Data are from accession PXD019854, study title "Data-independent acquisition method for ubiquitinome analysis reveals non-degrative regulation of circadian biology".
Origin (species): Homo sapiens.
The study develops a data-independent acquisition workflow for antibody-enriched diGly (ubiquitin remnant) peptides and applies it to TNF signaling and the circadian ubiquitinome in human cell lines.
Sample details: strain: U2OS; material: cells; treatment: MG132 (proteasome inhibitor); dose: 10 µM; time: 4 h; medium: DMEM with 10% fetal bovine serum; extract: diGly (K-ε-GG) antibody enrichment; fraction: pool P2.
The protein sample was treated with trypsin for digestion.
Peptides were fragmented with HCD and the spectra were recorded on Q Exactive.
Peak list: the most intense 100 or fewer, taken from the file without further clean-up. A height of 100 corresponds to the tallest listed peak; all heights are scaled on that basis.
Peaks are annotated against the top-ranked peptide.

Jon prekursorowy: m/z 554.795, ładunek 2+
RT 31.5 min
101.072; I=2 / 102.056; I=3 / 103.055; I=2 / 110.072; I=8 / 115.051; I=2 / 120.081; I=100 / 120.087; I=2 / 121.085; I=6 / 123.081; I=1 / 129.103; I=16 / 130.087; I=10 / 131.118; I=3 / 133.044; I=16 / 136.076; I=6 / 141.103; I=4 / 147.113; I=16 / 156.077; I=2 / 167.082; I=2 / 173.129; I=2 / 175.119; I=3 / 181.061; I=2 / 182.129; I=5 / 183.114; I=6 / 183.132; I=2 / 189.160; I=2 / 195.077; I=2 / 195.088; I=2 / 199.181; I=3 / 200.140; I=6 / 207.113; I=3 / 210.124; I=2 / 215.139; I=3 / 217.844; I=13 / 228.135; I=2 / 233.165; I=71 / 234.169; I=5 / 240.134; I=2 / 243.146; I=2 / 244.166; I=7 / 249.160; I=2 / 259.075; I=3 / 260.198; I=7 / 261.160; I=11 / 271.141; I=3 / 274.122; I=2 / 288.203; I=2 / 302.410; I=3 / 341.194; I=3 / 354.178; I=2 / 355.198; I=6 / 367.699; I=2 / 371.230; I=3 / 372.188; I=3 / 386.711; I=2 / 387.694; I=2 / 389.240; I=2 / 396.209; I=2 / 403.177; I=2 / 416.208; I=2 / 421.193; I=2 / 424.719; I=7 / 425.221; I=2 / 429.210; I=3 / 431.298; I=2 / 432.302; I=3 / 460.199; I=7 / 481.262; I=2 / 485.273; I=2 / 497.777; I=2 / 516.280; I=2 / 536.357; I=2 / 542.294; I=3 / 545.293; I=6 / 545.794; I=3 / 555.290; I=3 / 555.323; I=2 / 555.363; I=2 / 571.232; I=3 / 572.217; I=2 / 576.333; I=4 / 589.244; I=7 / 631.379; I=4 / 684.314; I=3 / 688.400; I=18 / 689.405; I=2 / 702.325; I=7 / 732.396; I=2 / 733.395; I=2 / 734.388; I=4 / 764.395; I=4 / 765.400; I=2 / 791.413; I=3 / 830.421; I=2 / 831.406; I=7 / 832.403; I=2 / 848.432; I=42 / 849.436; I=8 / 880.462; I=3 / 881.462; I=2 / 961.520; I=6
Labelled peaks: 147.113 y_1 +K, 260.198 y_2 +I, 389.240 y_3 +E, 631.379 y_4 +K(+114.04), 688.400 y_5 +G, 848.432 y_6 +C(+57.02), 424.719 y_6(2+), 961.520 y_7 +L, 481.262 y_7(2+), 261.160 b_2 +FL, 421.193 b_3 +C(+57.02), 129.103 y_1-H2O, 130.087 y_1-NH3, 371.230 y_3-H2O, 830.421 y_6-H2O, 831.406 y_6-NH3, 416.208 y_6-NH3(2+), 403.177 b_3-H2O, 460.199 b_4-H2O, 233.165 a_2, 274.122 internal LC(+57.02), 354.178 internal K(+114.04)E-H2O, 372.188 internal K(+114.04)E, 429.210 internal GK(+114.04)E, 485.273 internal K(+114.04)EI, 542.294 internal GK(+114.04)EI, 589.244 internal C(+57.02)GK(+114.04)E, 102.056 E immonium, 120.081 F immonium, 133.044 C(cam) immonium, 121.085 F immonium iso1, 234.169 a_2 iso1, 425.221 y_6(2+) iso1, 689.405 y_5 iso1, 832.403 y_6-NH3 iso1, 849.436 y_6 iso1
Peptide: FLC(+57.02)GK(+114.04)EIK, probability 0.99
Chemical formula: C49H81N13O14S
Matched intensity: 67%
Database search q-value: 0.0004
Protein's organism: Homo sapiens
Observed mass: 1107.575 Da
Order not shown by the fragments: none